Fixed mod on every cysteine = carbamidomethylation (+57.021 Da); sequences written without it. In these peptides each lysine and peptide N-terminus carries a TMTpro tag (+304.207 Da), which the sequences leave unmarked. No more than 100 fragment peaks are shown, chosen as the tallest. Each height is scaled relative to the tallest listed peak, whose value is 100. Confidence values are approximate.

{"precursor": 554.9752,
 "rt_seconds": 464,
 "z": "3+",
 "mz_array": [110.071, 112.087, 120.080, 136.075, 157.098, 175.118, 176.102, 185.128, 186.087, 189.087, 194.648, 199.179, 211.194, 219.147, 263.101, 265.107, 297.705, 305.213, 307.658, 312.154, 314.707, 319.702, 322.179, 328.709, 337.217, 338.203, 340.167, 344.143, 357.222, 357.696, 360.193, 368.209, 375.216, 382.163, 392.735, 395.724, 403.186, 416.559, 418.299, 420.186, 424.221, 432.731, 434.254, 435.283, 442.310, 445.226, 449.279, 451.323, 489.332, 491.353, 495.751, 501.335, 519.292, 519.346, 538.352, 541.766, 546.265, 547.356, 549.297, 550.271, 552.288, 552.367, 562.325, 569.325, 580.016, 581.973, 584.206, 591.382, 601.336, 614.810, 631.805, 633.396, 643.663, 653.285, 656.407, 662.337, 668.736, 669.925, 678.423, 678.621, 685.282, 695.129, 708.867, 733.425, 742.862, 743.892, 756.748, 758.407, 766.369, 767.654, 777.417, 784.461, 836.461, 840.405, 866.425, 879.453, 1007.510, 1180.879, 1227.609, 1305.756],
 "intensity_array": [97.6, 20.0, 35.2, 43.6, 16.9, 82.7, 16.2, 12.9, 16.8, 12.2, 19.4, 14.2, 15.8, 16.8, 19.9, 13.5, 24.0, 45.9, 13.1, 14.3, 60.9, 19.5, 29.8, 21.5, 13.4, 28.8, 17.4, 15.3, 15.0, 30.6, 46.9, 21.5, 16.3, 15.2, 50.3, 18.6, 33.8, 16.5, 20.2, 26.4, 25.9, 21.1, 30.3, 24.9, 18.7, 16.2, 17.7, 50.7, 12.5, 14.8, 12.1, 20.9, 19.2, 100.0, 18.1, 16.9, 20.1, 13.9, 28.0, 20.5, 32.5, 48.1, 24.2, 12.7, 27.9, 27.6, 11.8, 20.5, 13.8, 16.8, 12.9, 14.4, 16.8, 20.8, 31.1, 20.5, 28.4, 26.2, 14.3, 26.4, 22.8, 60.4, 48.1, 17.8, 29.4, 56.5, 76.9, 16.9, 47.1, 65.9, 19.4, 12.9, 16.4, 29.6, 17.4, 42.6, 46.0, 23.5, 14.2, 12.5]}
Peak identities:
175.118 → y1+
653.285 → y5+
766.369 → y6+
879.453 → y7+
1007.510 → y8+
418.299 → b1+
519.346 → b2+
656.407 → b3+
328.709 → b3++
784.461 → b4+
392.735 → b4++
449.279 → b5++
420.186 → y3-NH3+
495.751 → y8-NH3++
1227.609 → y10-H2O+
614.810 → y10-NH3++
501.335 → b2-H2O+
319.702 → b3-H2O++
491.353 → a2+
549.297 → parent-NH3+++
110.071 → H immonium
112.087 → R-NH3 immonium
120.080 → F immonium
305.213 → whole tag
Candidate: LTHQLLSEFDR [0.99]
Modifications: only the fixed ones
Monoisotopic mass: 1661.9062 Da
Share of listed intensity explained: 31%
Bond coverage: 7 of 10

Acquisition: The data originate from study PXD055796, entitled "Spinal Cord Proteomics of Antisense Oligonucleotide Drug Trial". Sample from Homo sapiens. Conditions of this sample: run type: fraction series; material: spinal cord tissue; extract: high-pH reversed-phase peptide fraction; fraction: 87. Cleaved with trypsin. The instrument was Orbitrap Astral, and the fragmentation method was HCD.